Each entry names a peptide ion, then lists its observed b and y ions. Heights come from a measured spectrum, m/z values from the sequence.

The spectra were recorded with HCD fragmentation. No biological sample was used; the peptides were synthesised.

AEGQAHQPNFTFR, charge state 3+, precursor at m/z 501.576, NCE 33
781.399[1.00] y6
651.821[0.52] y11^2
201.087[0.39] b2
909.458[0.27] y7
523.762[0.19] y8^2
423.235[0.16] y3
570.303[0.15] y4
175.119[0.11] y1
559.281[0.10] y9^2
716.342[0.10] y12^2
322.187[0.09] y2
1046.517[0.09] y8
684.346[0.07] y5
391.203[0.05] y6^2
1117.554[0.05] y9
722.322[0.03] b7
258.108[0.02] b3
623.310[0.02] y10^2
594.263[0.02] b6
386.167[0.01] b4
361.664[0.01] b7^2
285.655[0.01] y4^2
457.204[0.01] b5
455.233[0.01] y7^2
933.417[0.01] b9

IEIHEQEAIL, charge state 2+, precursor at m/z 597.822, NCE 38
879.421[1.00] b7
750.378[0.64] b6
950.458[0.61] b8
622.320[0.59] b5
132.102[0.52] y1
493.277[0.49] b4
243.134[0.27] b2
245.186[0.22] y2
375.693[0.08] b6^2
440.214[0.05] b7^2
356.218[0.02] b3

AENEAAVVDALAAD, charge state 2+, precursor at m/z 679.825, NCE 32
205.082[1.00] y2
134.045[0.74] y1
685.315[0.69] b7
970.448[0.66] b10
586.247[0.50] b6
784.384[0.50] b8
899.411[0.43] b9
201.087[0.34] b2
444.173[0.29] b4
315.130[0.27] b3
515.210[0.22] b5
276.119[0.20] y3
674.336[0.12] y7
389.203[0.10] y4

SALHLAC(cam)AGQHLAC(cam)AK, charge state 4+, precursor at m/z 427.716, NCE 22
517.262[1.00] y14^3
540.941[0.39] y15^3
479.568[0.24] y13^3
650.318[0.22] y12^2
558.258[0.19] y10^2
478.243[0.18] y9^2
159.076[0.13] b2
593.776[0.13] y11^2
442.724[0.09] y8^2
449.218[0.05] y4
562.302[0.04] y5
593.341[0.04] b6
409.219[0.04] b4
350.184[0.04] y6^2
372.508[0.03] y10^3
699.361[0.02] y6
522.303[0.02] b5
297.174[0.02] b6^2
377.189[0.02] b7^2
718.848[0.02] y13^2
147.113[0.02] y1
382.854[0.02] b11^3
378.181[0.01] y3
261.655[0.01] b5^2
433.881[0.01] y12^3
573.777[0.01] b11^2
753.371[0.01] b7
218.150[0.01] y2
414.213[0.01] y7^2
884.441[0.01] y8
396.187[0.01] y11^3
412.708[0.01] b8^2
955.478[0.01] y9
665.838[0.01] b13^2
420.549[0.01] b12^3
272.160[0.01] b3
281.655[0.01] y5^2
295.485[0.01] y8^3
827.419[0.01] y7
205.113[0.01] b4^2
745.853[0.01] b14^2